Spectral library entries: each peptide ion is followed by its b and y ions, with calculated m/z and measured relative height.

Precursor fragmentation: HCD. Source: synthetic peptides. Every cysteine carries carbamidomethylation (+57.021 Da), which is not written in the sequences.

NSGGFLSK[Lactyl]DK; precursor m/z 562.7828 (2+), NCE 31
147.113 26 y1
202.082 68 b2
259.104 9 b3
262.140 33 y2
316.125 10 b4
331.690 2 y5^2
405.224 4 y6^2
433.735 1 y7^2
462.256 33 y3
463.194 4 b5
505.761 2 y9^2
549.288 100 y4
576.278 2 b6
662.372 73 y5
809.440 19 y6
863.426 1 b8
866.462 40 y7
923.483 85 y8
1010.515 11 y9

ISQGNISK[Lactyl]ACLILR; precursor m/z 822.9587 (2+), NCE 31
175.119 100 y1
201.123 23 b2
288.203 34 y2
386.203 3 b4
401.287 9 y3
500.246 10 b5
514.371 5 y4
573.339 2 y9^2
613.330 8 b6
658.871 45 y11^2
900.479 5 b8
1032.587 3 y8
1316.735 12 y11

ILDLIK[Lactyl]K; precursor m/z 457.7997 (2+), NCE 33
147.113 8 y1
227.175 21 b2
342.202 40 b3
347.229 100 y2
455.286 6 b4
460.313 28 y3
573.397 22 y4
688.424 75 y5
801.508 35 y6

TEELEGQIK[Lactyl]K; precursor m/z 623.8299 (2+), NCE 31
147.113 54 y1
231.098 100 b2
347.229 28 y2
360.140 43 b3
460.313 22 y3
473.224 15 b4
602.267 7 b5
645.393 69 y5
774.436 35 y6
887.520 40 y7
1016.562 41 y8
1100.547 9 b9